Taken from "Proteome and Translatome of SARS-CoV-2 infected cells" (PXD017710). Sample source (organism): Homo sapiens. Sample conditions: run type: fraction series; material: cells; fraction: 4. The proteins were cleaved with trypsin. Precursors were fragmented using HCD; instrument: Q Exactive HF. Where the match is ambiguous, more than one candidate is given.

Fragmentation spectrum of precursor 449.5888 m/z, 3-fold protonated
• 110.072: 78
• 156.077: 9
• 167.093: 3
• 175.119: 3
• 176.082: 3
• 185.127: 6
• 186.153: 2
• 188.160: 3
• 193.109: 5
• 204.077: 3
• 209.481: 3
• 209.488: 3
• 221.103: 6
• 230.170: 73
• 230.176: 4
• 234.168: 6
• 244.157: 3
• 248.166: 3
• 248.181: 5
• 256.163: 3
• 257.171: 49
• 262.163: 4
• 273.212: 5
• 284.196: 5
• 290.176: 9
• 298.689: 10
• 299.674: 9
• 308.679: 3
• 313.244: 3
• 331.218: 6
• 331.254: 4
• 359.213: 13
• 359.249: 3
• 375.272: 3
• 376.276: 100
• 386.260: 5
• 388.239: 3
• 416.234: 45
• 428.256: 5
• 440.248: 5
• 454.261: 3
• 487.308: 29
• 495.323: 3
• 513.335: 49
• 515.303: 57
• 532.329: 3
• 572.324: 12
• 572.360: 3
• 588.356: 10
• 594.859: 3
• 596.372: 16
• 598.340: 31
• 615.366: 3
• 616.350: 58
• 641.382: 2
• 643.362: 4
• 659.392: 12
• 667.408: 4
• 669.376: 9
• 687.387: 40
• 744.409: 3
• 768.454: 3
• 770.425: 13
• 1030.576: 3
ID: [TMT6plex]-EGVTAM[Oxidation]HK[TMT6plex], very high
Modifications: a TMT 6/10/11-plex tag on the N-terminus, oxidation on M6 and a TMT 6/10/11-plex tag on K8; Elemental formula: C52[13C]8H101N13[15N]2O17S; Intensity explained: 80%; Backbone bonds with an ion: 7 of 7; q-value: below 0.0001; Residues the ladder does not order: none
Ion assignments:
• 110.072: 78 "Imm-H"
• 156.077: 9 "?"
• 167.093: 3 "?"
• 175.119: 3 "?"
• 176.082: 3 "?"
• 185.127: 6 "?"
• 186.153: 2 "?"
• 188.160: 3 "?"
• 193.109: 5 "?"
• 204.077: 3 "?"
• 209.481: 3 "?"
• 209.488: 3 "?"
• 221.103: 6 "?"
• 230.170: 73 "cleaved tag"
• 230.176: 4 "?"
• 234.168: 6 "?"
• 244.157: 3 "?"
• 248.166: 3 "?"
• 248.181: 5 "?"
• 256.163: 3 "?"
• 257.171: 49 "y2(2+)"
• 262.163: 4 "?"
• 273.212: 5 "?"
• 284.196: 5 "?"
• 290.176: 9 "?"
• 298.689: 10 "?"
• 299.674: 9 "?"
• 308.679: 3 "?"
• 313.244: 3 "?"
• 331.218: 6 "a1"
• 331.254: 4 "?"
• 359.213: 13 "b1"
• 359.249: 3 "y1-NH3"
• 375.272: 3 "?"
• 376.276: 100 "y1"
• 386.260: 5 "?"
• 388.239: 3 "a2"
• 416.234: 45 "b2"
• 428.256: 5 "p-CH4SO(3+)"
• 440.248: 5 "?"
• 454.261: 3 "?"
• 487.308: 29 "a3"
• 495.323: 3 "y2-H2O"
• 513.335: 49 "y2"
• 515.303: 57 "b3"
• 532.329: 3 "?"
• 572.324: 12 "?"
• 572.360: 3 "?"
• 588.356: 10 "a4"
• 594.859: 3 "?"
• 596.372: 16 "y3-CH4SO"
• 598.340: 31 "b4-H2O"
• 615.366: 3 "?"
• 616.350: 58 "b4"
• 641.382: 2 "?"
• 643.362: 4 "?"
• 659.392: 12 "a5"
• 667.408: 4 "y4-CH4SO"
• 669.376: 9 "b5-H2O"
• 687.387: 40 "b5"
• 744.409: 3 "?"
• 768.454: 3 "y5-CH4SO"
• 770.425: 13 "b6-CH4SO"
• 1030.576: 3 "?"